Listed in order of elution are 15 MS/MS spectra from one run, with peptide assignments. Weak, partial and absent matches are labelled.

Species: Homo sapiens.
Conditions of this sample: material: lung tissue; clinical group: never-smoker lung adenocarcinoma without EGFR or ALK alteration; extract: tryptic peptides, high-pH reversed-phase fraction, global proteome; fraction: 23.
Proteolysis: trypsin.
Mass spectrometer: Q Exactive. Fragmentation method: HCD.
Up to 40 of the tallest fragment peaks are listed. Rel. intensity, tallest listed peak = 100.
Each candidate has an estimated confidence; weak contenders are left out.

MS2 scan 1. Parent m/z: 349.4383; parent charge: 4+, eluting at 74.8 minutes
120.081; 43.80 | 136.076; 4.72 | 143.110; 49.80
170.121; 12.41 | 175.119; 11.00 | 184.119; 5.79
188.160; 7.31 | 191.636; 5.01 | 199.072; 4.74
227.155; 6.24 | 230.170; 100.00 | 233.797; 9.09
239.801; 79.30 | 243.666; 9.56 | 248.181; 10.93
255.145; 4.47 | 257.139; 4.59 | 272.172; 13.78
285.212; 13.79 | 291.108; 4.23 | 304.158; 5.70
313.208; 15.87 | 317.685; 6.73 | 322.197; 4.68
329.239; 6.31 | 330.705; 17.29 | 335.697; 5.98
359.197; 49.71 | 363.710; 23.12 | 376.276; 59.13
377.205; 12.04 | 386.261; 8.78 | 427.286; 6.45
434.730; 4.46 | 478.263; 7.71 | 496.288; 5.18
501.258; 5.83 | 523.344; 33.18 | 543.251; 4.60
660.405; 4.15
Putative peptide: (tmt)-M(ox)PEMHFK(tmt) isolated at M+1 [very likely, 90%]
Peak assignments: y(1) at 376.276, y(2) at 523.344, y(3) at 660.405, y(3)++ at 330.705, b(1) at 377.205, imm. F at 120.081, intact tag at 230.170

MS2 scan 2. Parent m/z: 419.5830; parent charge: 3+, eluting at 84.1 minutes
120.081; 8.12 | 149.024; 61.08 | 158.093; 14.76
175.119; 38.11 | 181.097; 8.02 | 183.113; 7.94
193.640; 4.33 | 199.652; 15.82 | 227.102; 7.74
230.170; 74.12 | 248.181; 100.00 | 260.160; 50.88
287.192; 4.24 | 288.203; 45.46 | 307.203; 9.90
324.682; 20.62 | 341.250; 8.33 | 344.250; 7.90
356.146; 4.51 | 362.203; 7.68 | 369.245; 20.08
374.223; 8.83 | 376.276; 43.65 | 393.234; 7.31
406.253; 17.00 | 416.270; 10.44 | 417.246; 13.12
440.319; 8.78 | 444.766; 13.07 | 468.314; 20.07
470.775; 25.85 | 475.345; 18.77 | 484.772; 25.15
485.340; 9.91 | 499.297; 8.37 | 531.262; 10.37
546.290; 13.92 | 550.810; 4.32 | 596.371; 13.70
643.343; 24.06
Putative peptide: (tmt)-RVQPEELR isolated at M+1 [near certain, 99%]
Peak assignments: y(1) at 175.119, y(2) at 288.203, y(3) at 417.246, y(4) at 546.290, y(5) at 643.343, b(1)++ at 193.640, b(2) at 485.340, b(3)++ at 307.203, b(6)++ at 484.772, y(1)-NH3 at 158.093, b(2)-NH3 at 468.314, b(3)-NH3 at 596.371, PEE internal at 356.146, intact tag at 230.170

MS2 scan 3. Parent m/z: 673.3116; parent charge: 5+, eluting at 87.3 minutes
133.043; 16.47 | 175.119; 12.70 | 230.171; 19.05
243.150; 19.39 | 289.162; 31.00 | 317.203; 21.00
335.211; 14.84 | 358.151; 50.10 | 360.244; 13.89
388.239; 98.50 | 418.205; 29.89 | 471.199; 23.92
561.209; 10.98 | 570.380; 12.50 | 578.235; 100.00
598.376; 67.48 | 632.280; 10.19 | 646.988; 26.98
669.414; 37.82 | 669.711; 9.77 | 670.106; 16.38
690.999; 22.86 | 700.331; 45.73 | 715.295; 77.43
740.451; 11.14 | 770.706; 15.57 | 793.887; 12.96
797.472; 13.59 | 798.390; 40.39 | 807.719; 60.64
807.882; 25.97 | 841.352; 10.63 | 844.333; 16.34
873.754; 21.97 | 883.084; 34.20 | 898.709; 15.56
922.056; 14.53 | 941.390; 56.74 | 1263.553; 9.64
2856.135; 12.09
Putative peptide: (tmt)-SAPLAAGC(cam)PDRC(cam)EPARC(cam)PPQPEHC(cam)EGGR isolated at M+1 [near certain, 99%]
Peak assignments: y(1) at 175.119, y(3) at 289.162, y(4) at 418.205, y(5) at 578.235, y(6) at 715.295, y(6)++ at 358.151, y(7) at 844.333, y(8) at 941.390, y(8)++ at 471.199, y(11) at 1263.553, y(11)++ at 632.280, y(24)+++ at 922.056, b(1) at 317.203, b(2) at 388.239, b(4) at 598.376, b(5) at 669.414, b(6) at 740.451, b(7) at 797.472, b(13)++ at 807.882, b(16)+++ at 646.988, b(17)+++ at 700.331, b(20)+++ at 807.719, b(22)+++ at 883.084, y(5)-NH3 at 561.209, a(2) at 360.244, a(4) at 570.380, prec-NH3^5 at 669.711, imm. C(cam) at 133.043, intact tag at 230.171

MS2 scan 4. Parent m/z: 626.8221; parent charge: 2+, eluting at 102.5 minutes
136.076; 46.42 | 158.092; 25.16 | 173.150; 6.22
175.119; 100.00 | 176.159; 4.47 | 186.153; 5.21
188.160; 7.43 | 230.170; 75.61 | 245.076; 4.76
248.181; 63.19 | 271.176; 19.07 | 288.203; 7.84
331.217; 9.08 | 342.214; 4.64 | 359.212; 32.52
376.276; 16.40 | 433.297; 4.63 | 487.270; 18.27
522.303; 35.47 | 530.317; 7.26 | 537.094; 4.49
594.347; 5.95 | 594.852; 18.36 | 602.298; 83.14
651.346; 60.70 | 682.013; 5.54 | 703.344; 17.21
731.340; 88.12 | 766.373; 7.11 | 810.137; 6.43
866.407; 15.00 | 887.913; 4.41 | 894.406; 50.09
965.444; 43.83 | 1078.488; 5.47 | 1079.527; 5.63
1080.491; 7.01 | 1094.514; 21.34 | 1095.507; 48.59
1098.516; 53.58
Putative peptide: (tmt)-EQDEYALR [near certain, 99%]
Peak assignments: y(1) at 175.119, y(2) at 288.203, y(4) at 522.303, y(5) at 651.346, y(6) at 766.373, b(1) at 359.212, b(2) at 487.270, b(3) at 602.298, b(4) at 731.340, b(5) at 894.406, b(6) at 965.444, y(1)-NH3 at 158.092, y(2)-NH3 at 271.176, y(3)-NH3 at 342.214, a(1) at 331.217, a(4) at 703.344, a(5) at 866.407, DE internal at 245.076, imm. Y at 136.076, intact tag at 230.170

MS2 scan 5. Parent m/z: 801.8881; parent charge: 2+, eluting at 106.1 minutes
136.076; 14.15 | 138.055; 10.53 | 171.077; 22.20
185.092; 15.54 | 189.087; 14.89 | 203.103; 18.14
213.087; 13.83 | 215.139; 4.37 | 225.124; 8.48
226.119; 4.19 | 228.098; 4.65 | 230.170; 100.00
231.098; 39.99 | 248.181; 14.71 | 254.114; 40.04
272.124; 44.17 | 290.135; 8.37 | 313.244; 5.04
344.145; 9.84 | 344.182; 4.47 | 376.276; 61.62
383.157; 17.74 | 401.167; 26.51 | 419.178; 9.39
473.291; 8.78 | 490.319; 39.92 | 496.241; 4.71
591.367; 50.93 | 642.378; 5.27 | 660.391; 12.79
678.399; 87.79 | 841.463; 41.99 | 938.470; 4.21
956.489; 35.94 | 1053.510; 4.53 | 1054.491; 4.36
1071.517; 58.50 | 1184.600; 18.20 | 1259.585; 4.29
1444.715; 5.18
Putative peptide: STTELDDYSTNK(tmt) [near certain, 99%]
Peak assignments: y(1) at 376.276, y(2) at 490.319, y(3) at 591.367, y(4) at 678.399, y(5) at 841.463, y(6) at 956.489, y(7) at 1071.517, y(8) at 1184.600, b(2) at 189.087, b(3) at 290.135, b(4) at 419.178, y(2)-NH3 at 473.291, y(4)-H2O at 660.391, y(6)-H2O at 938.470, y(7)-H2O at 1053.510, y(7)-NH3 at 1054.491, b(2)-H2O at 171.077, b(3)-H2O at 272.124, b(4)-H2O at 401.167, TT-H2O internal at 185.092, TT internal at 203.103, TE-H2O internal at 213.087, TE internal at 231.098, LDD internal at 344.145, TEL internal at 344.182, imm. Y at 136.076, intact tag at 230.170

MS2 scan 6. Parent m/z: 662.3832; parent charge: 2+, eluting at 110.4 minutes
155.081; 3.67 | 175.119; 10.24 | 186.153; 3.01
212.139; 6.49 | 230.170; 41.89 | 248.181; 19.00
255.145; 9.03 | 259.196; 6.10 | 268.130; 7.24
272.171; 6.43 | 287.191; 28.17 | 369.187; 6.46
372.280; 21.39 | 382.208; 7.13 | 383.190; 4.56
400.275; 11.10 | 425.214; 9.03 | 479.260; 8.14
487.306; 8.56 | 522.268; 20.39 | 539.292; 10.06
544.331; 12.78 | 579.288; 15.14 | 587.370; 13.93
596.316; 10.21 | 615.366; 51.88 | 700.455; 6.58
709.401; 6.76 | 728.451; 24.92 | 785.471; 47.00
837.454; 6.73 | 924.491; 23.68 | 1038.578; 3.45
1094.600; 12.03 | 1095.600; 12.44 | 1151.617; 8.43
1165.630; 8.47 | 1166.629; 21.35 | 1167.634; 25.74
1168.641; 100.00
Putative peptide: (tmt)-GISGAIGPP(ox)GPR [likely, 75%] / something unlisted [long shot, 25%]
Peak assignments: y(1) at 175.119, y(2) at 272.171, y(5) at 539.292, y(6) at 596.316, y(7) at 709.401, y(9) at 837.454, y(10) at 924.491, b(1) at 287.191, b(2) at 400.275, b(3) at 487.306, b(4) at 544.331, b(5) at 615.366, b(6) at 728.451, b(7) at 785.471, y(2)-NH3 at 255.145, y(4)-NH3 at 425.214, y(5)-NH3 at 522.268, y(6)-NH3 at 579.288, y(8)-NH3++ at 382.208, a(1) at 259.196, a(2) at 372.280, a(5) at 587.370, a(6) at 700.455, GP internal at 155.081, GPP(ox) internal at 268.130, intact tag at 230.170

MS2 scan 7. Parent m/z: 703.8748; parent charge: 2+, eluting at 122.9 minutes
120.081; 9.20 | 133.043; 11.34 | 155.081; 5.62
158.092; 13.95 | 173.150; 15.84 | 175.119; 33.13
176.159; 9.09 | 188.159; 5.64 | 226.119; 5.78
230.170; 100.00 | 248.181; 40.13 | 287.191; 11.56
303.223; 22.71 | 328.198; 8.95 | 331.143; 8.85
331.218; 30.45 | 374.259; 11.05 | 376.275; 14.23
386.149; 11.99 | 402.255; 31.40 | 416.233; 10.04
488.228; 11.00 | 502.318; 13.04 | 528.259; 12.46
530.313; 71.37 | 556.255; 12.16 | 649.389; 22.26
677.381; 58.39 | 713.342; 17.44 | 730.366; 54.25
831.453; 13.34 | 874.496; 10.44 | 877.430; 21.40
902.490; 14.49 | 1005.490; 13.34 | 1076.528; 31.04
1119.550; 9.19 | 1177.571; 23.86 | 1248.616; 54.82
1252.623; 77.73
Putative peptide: (tmt)-TAQFPGAC(cam)GLR [near certain, 99%]
Peak assignments: y(1) at 175.119, y(7) at 730.366, y(8) at 877.430, y(9) at 1005.490, y(10) at 1076.528, b(1) at 331.218, b(2) at 402.255, b(3) at 530.313, b(4) at 677.381, b(6) at 831.453, b(7) at 902.490, b(9) at 1119.550, y(1)-NH3 at 158.092, y(3)-NH3 at 328.198, y(4)-NH3 at 488.228, y(7)-NH3 at 713.342, a(1) at 303.223, a(2) at 374.259, a(3) at 502.318, a(4) at 649.389, a(7) at 874.496, PG internal at 155.081, PGA internal at 226.119, C(cam)GL internal at 331.143, PGAC(cam) internal at 386.149, PGAC(cam)GL internal at 556.255, imm. F at 120.081, imm. C(cam) at 133.043, intact tag at 230.170

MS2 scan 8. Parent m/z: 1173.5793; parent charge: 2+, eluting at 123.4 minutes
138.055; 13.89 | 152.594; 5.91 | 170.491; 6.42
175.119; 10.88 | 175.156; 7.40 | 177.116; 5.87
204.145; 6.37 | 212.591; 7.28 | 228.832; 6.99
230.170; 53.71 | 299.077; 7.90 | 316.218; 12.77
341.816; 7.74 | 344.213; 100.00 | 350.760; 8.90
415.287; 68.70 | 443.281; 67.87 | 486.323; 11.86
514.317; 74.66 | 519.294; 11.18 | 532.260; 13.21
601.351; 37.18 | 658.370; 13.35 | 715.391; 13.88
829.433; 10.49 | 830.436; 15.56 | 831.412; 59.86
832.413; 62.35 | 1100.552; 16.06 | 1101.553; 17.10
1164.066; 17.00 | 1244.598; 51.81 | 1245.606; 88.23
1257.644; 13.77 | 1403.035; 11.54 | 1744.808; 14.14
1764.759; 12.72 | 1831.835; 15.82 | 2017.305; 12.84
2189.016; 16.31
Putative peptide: (tmt)-NVASGGGGVGDGVQEPTTGNWR isolated at M+2 [near certain, 99%]
Peak assignments: y(1) at 175.119, y(4) at 532.260, y(7) at 831.412, y(11) at 1244.598, b(1) at 344.213, b(2) at 443.281, b(3) at 514.317, b(4) at 601.351, b(5) at 658.370, b(6) at 715.391, b(8) at 829.433, b(11) at 1100.552, a(1) at 316.218, a(2) at 415.287, a(3) at 486.323, prec-NH3++ at 1164.066, intact tag at 230.170, b(8) M+1 at 830.436, y(7) M+1 at 832.413, b(11) M+1 at 1101.553, y(11) M+1 at 1245.606

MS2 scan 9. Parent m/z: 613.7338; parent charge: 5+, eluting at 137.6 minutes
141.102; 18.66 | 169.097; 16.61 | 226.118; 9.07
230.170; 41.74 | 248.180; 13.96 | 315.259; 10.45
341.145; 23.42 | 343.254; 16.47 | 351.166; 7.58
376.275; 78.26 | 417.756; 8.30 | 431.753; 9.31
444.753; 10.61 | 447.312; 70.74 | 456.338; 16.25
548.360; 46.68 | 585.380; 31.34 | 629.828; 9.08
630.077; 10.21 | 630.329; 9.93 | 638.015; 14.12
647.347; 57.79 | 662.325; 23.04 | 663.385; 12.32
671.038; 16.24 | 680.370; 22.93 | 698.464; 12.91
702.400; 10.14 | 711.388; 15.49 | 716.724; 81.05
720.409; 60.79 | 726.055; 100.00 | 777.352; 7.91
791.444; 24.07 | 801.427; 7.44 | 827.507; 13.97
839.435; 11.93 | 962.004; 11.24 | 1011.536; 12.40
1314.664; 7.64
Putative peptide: (tmt)-ILELEEENDRLRAEVHPAGDTAK(tmt) isolated at M+1 [very likely, 90%] / (tmt)-ILELEEEN(deam)DRLRAEVHPAGDTAK(tmt) [long shot, 5%]
Peak assignments, assuming the first: y(1) at 376.275, y(2) at 447.312, y(3) at 548.360, y(4) at 663.385, y(5) at 720.409, y(6) at 791.444, y(7)++ at 444.753, b(1) at 343.254, b(2) at 456.338, b(3) at 585.380, b(4) at 698.464, b(5) at 827.507, b(9) at 1314.664, b(14)+++ at 647.347, b(15)+++ at 680.370, b(16)+++ at 726.055, b(20)+++ at 839.435, y(5)-H2O at 702.400, b(14)-NH3++ at 962.004, b(15)-NH3++ at 1011.536, a(1) at 315.259, PA-CO internal at 141.102, PA internal at 169.097, PAG internal at 226.118, PAGD internal at 341.145, intact tag at 230.170

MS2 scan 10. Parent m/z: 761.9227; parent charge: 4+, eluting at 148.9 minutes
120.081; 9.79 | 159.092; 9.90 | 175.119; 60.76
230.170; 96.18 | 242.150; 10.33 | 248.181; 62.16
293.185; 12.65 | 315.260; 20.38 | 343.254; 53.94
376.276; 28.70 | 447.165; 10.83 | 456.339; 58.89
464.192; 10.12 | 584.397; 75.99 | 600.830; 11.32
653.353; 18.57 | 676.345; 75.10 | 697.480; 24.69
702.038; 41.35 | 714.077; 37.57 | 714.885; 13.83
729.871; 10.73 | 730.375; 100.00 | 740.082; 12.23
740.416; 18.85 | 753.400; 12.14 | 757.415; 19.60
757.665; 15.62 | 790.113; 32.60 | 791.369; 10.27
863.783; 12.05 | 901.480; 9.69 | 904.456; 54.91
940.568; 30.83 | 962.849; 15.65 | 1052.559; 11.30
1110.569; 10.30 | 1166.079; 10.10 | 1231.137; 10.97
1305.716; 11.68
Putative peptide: (tmt)-LIQIQDNGTGIRK(tmt)EDLDIVC(cam)ER isolated at M+1 [very likely, 95%]
Peak assignments: y(1) at 175.119, y(3) at 464.192, y(5) at 676.345, y(6) at 791.369, y(7) at 904.456, y(10)++ at 753.400, y(16)++ at 1052.559, y(16)+++ at 702.038, b(1) at 343.254, b(2) at 456.339, b(3) at 584.397, b(4) at 697.480, b(6) at 940.568, b(15)+++ at 714.077, b(17)+++ at 790.113, y(3)-NH3 at 447.165, a(1) at 315.260, prec-NH3++++ at 757.415, IQ internal at 242.150, intact tag at 230.170, prec-NH3++++ M+1 at 757.665

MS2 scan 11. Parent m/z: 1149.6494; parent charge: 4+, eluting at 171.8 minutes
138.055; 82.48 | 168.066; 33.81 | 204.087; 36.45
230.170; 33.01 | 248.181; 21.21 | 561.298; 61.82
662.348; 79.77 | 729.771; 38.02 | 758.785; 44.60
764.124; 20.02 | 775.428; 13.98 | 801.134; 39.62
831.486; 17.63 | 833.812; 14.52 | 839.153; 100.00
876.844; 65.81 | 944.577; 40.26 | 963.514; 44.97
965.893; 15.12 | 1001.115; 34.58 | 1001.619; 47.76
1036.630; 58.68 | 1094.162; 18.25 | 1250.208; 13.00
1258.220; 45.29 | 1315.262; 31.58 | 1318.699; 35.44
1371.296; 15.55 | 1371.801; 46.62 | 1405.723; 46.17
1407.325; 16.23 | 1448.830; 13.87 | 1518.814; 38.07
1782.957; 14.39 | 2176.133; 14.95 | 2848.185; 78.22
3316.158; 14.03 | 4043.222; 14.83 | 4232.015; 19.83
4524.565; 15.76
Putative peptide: (tmt)-AK(tmt)NEPVDRPPVLLIANSQNILATYLSGAQVSTITPTSTR isolated at M+1 [toss-up, 40%] / (tmt)-AK(tmt)NEPVDRPPVLLIAN(deam)SQNILATYLSGAQVSTITPTSTR [toss-up, 40%] / (tmt)-AK(tmt)NEPVDRPPVLLIANSQN(deam)ILATYLSGAQVSTITPTSTR [long shot, 5%] / something unlisted [long shot, 15%]
Peak assignments, assuming the first: y(5) at 561.298, y(6) at 662.348, y(7) at 775.428, y(9) at 963.514, y(13) at 1318.699, y(14) at 1405.723, y(15) at 1518.814, b(11)++ at 831.486, b(13)++ at 944.577, b(14)++ at 1001.115, b(15)++ at 1036.630, b(18)+++ at 801.134, b(19)++ at 1258.220, b(19)+++ at 839.153, b(20)+++ at 876.844, b(21)++ at 1371.296, y(21)-H2O at 2176.133, b(9)-NH3 at 1448.830, intact tag at 230.170, b(14)++ M+1 at 1001.619, b(21)++ M+1 at 1371.801

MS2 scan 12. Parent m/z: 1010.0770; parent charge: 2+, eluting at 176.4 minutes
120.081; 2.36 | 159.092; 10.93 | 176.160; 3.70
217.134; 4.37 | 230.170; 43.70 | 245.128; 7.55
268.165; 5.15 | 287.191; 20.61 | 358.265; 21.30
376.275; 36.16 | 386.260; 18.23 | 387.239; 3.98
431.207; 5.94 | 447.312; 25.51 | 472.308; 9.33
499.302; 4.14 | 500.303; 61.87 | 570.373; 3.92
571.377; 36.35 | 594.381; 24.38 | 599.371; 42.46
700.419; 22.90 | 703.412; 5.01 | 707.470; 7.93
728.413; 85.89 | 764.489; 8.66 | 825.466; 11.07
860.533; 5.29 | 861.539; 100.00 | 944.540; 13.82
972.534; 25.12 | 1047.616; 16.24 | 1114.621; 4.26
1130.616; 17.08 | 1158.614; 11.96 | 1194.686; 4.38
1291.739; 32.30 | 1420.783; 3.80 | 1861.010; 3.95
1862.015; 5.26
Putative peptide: (tmt)-GVNVEPFWPGLFAK(tmt) [near certain, 99%]
Peak assignments: y(1) at 376.275, y(2) at 447.312, y(3) at 594.381, y(4) at 707.470, y(5) at 764.489, y(6) at 861.539, y(7) at 1047.616, y(8) at 1194.686, y(9) at 1291.739, y(10) at 1420.783, b(1) at 287.191, b(2) at 386.260, b(3) at 500.303, b(4) at 599.371, b(5) at 728.413, b(6) at 825.466, b(7) at 972.534, b(8) at 1158.614, a(2) at 358.265, a(3) at 472.308, a(4) at 571.377, a(5) at 700.419, a(7) at 944.540, a(8) at 1130.616, PF-CO internal at 217.134, PF internal at 245.128, PGL internal at 268.165, PFW internal at 431.207, imm. F at 120.081, imm. W at 159.092, intact tag at 230.170

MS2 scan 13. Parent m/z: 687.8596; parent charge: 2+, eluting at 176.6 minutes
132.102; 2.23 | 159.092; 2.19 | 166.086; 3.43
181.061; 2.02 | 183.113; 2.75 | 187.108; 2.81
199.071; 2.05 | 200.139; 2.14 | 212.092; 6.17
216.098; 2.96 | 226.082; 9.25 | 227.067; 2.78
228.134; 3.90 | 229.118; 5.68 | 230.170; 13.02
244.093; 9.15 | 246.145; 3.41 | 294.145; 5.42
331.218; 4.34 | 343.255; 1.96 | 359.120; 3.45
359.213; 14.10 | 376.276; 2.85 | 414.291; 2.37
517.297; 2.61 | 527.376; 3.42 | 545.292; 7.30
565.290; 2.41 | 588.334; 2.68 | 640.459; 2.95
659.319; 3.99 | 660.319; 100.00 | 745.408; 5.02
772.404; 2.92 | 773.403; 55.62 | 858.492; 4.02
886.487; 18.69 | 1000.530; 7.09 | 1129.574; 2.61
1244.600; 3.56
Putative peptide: (tmt)-EWDLLNENI [near certain, 99%]
Peak assignments: y(1) at 132.102, y(2) at 246.145, b(1) at 359.213, b(2) at 545.292, b(3) at 660.319, b(4) at 773.403, b(5) at 886.487, b(6) at 1000.530, b(7) at 1129.574, y(2)-H2O at 228.134, y(2)-NH3 at 229.118, a(1) at 331.218, a(2) at 517.297, a(4) at 745.408, a(5) at 858.492, NE-CO internal at 216.098, NE-H2O internal at 226.082, NE internal at 244.093, imm. W at 159.092, intact tag at 230.170

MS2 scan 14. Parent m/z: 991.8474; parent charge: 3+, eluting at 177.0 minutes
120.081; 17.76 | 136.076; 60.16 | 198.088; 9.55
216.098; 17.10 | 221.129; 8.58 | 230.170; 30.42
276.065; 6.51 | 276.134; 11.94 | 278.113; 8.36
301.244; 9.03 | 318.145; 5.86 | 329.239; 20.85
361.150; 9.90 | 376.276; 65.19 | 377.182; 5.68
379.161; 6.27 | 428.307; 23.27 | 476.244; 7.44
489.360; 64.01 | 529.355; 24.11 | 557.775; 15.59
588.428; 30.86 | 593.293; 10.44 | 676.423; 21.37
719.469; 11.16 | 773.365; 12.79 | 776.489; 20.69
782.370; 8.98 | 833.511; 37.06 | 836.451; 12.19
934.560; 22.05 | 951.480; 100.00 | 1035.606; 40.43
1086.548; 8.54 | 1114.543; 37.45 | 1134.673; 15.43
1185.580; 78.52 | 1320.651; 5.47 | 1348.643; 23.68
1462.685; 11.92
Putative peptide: (tmt)-VVTFC(cam)DYAYNTFQVTTGGMVLK(tmt) isolated at M+1 [near certain, 98%]
Peak assignments: y(1) at 376.276, y(2) at 489.360, y(3) at 588.428, y(4) at 719.469, y(5) at 776.489, y(6) at 833.511, y(7) at 934.560, y(8) at 1035.606, y(9) at 1134.673, b(1) at 329.239, b(2) at 428.307, b(3) at 529.355, b(4) at 676.423, b(5) at 836.451, b(6) at 951.480, b(7) at 1114.543, b(8) at 1185.580, b(9) at 1348.643, b(10) at 1462.685, a(1) at 301.244, a(7) at 1086.548, a(9) at 1320.651, NT-H2O internal at 198.088, NT internal at 216.098, C(cam)D internal at 276.065, FQ internal at 276.134, YN internal at 278.113, YNT-H2O internal at 361.150, TFQ internal at 377.182, YNT internal at 379.161, imm. F at 120.081, imm. Y at 136.076, intact tag at 230.170

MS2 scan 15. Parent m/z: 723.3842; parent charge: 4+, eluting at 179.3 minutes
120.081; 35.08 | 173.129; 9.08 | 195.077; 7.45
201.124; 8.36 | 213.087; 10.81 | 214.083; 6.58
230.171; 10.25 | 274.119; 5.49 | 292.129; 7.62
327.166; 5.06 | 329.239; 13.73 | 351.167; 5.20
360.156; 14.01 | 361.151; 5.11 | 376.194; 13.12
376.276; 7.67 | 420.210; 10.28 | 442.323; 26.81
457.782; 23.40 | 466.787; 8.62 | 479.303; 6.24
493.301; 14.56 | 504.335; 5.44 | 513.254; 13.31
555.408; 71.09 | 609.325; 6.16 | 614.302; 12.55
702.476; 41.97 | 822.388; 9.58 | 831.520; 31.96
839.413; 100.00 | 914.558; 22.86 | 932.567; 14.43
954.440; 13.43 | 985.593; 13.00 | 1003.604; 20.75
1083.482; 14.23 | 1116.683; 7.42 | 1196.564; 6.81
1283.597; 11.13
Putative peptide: (tmt)-VLLFETALLSSGFSLEDPQTHSNR [near certain, 99%]
Peak assignments: y(3) at 376.194, y(4) at 513.254, y(5) at 614.302, y(7) at 839.413, y(7)++ at 420.210, y(8) at 954.440, y(9) at 1083.482, y(10) at 1196.564, y(11) at 1283.597, b(1) at 329.239, b(2) at 442.323, b(3) at 555.408, b(4) at 702.476, b(5) at 831.520, b(6) at 932.567, b(7) at 1003.604, b(8) at 1116.683, y(7)-NH3 at 822.388, b(6)-H2O at 914.558, b(7)-H2O at 985.593, LS-CO internal at 173.129, LS internal at 201.124, DP internal at 213.087, SGF-H2O internal at 274.119, SGF internal at 292.129, PQT internal at 327.166, imm. F at 120.081, intact tag at 230.171